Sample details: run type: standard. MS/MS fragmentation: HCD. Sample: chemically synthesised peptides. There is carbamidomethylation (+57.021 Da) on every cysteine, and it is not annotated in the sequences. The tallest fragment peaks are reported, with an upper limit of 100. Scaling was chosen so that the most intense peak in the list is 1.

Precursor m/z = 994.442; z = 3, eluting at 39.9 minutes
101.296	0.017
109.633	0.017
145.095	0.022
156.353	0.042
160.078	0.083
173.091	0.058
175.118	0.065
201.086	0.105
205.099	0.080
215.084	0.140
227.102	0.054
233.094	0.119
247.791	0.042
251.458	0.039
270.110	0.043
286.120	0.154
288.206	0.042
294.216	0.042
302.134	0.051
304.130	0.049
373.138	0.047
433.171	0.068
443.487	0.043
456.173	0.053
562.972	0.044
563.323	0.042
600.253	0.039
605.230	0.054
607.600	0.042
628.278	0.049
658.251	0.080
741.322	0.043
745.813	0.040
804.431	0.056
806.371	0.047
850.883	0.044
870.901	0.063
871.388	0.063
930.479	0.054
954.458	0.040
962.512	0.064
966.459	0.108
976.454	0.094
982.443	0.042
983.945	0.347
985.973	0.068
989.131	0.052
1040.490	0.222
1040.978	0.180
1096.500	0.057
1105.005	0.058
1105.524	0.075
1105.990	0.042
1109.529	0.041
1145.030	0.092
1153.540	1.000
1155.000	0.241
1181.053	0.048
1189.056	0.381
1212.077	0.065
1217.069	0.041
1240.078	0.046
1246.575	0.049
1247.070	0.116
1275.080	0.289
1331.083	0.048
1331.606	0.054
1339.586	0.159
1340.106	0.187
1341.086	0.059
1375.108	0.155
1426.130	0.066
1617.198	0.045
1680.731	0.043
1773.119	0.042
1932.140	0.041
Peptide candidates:
1. MTAEGDAPELPEERELMTNCSNMSLR [99%]
PTMs: only the fixed ones
Monoisotopic mass: 2980.3035 Da
Cleavages seen: 13 of 25
Ion assignments:
* 1153.54 = y19(2+)
* 1189.06 = y20(2+)
* 983.95 = y16(2+)
* 1275.08 = y22(2+)
* 1040.49 = y17(2+)
* 1339.59 = y23(2+)
* 1375.11 = y24(2+)
* 286.12 = b3-H2O
* 215.08 = b2-H2O
* 233.09 = b2
* 1247.07 = y21(2+)+i
* 201.09 = int(AE)
* 1145.03 = y19-NH3(2+)
* 658.25 = b7-H2O
* 205.10 = a2
* 433.17 = b4
* 175.12 = y1
* 870.90 = y14(2+)
* 1105.01 = y18(2+)
* 173.09 = int(TA)
* 1096.50 = y18-NH3(2+)
* 227.10 = int(PE)
* 605.23 = b6
* 302.13 = int(TAE)
* 1246.58 = y21(2+)
* 304.13 = b3
* 1331.08 = y23-NH3(2+)
* 806.37 = y13(2+)
* 373.14 = int(AEGD)
* 288.21 = y2